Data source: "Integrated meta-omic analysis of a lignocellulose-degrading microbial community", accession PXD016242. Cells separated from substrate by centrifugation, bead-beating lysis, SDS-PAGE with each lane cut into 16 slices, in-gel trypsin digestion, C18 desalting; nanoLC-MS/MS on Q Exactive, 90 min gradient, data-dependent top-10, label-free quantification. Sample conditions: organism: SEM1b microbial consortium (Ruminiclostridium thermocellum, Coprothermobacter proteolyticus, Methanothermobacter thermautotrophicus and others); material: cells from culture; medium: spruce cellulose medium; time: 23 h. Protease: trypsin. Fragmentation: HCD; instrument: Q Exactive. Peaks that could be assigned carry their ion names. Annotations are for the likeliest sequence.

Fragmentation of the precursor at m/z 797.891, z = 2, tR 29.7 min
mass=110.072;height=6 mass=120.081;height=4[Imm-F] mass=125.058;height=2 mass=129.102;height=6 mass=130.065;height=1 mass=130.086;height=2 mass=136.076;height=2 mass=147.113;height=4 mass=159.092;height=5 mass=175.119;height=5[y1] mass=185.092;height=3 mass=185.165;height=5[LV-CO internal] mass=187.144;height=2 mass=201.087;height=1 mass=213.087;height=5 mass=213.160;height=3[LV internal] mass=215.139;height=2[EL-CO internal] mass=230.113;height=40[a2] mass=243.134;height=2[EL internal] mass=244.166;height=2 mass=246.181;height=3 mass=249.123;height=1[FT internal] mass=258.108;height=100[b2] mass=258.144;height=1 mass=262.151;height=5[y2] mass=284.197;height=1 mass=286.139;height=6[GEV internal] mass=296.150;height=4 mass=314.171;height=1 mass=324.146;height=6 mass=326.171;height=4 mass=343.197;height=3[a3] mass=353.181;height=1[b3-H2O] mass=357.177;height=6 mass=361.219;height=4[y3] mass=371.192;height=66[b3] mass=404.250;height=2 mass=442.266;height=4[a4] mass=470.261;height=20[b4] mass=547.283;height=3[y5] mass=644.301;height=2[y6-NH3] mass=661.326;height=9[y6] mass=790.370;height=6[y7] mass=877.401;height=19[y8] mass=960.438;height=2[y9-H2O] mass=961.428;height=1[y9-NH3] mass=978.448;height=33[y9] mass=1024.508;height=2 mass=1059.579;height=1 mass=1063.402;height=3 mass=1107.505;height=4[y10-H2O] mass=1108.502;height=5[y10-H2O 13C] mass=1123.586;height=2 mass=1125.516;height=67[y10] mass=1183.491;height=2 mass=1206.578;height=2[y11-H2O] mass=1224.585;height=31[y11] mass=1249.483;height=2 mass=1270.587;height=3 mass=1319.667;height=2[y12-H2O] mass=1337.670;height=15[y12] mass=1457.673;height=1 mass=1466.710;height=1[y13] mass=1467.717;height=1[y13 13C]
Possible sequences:
  [Carbamidomethyl]-AELVFTSENGEVSR | strong
Molecular formula: C67H107N19O26
Theoretical neutral mass: 1593.7635 Da
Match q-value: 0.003
Source protein: Isocitrate dehydrogenase [NADP] (Cthe_0285, A3DC45)
Taxon: Acetivibrio thermocellus
Stretches of unproven order: G10-E11